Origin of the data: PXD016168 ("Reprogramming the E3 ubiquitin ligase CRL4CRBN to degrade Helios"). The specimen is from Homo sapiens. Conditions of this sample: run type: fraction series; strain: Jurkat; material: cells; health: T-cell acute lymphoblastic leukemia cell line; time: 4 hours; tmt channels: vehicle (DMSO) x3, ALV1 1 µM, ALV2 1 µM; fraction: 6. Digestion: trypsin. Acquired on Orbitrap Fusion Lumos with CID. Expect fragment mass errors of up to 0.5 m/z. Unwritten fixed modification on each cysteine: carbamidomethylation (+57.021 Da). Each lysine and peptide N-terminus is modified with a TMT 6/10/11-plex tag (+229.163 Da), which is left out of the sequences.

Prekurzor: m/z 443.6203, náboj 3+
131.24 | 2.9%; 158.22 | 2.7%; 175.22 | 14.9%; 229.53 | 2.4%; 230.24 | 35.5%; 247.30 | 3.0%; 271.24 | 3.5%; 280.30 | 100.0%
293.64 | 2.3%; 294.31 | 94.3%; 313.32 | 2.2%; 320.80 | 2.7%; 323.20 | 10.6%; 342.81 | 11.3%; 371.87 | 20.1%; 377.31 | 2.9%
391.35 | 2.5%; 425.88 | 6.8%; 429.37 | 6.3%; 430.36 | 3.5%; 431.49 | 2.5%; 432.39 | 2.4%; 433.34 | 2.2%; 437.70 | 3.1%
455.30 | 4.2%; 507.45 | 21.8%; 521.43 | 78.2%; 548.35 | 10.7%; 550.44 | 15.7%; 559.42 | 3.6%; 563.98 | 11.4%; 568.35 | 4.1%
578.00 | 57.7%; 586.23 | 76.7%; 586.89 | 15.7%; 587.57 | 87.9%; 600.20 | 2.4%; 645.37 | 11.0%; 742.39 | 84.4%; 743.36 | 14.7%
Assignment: KPPPYLR (99%)
Theoretical neutral mass: 1327.8382 Da | Intensity explained: 60% | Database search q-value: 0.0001 | Source protein: Ubiquitin/ISG15-conjugating enzyme E2 L6 (UBE2L6, O14933) | Position in protein: 17-23 | Protein's organism: Homo sapiens | Precursor neutral mass: 1327.839 Da
Ion assignments: 294.31 b1^2 | 587.57 b1 | 742.39 y6 | 521.43 b5^2 | 578.00 b6^2 | 371.87 y6^2 | 175.22 y1 | 743.36 y6 13C | 342.81 b2^2 | 645.37 y5 | 548.35 y4 | 323.20 y5^2 | 559.42 a1 | 271.24 y2-NH3 | 391.35 b3^2